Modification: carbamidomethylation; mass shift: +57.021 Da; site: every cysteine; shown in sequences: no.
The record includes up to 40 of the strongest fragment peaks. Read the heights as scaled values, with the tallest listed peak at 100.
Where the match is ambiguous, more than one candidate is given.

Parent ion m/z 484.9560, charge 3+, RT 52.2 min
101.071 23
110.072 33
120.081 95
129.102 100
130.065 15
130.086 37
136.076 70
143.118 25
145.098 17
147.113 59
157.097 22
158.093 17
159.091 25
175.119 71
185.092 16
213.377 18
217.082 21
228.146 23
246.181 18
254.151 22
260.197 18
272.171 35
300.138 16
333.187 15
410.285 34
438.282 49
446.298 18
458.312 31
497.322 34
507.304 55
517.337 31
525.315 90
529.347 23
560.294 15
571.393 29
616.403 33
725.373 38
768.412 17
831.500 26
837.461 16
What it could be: {"RAPLSPSQVASLVK": "99%"}
Mods: none
Theoretical neutral mass: 1451.8460 Da
Share of listed intensity explained: 48%
Bond coverage: 9 of 13
Measured neutral mass: 1451.846 Da
Marked peaks: 101.07 -> imm(Q) | 129.10 -> y1-H2O | 130.09 -> y1-NH3 | 147.11 -> y1 | 228.15 -> b2 | 246.18 -> y2 | 410.29 -> a4 | 438.28 -> b4 | 446.30 -> y4 | 497.32 -> a5 | 507.30 -> b5-H2O | 517.34 -> y5 | 525.32 -> b5 | 616.40 -> y6 | 831.50 -> y8 | 837.46 -> b8

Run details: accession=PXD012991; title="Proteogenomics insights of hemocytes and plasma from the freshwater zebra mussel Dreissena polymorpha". Species of origin: Dreissena polymorpha. Peptides were generated by digestion with trypsin. The instrument in this experiment was Q Exactive.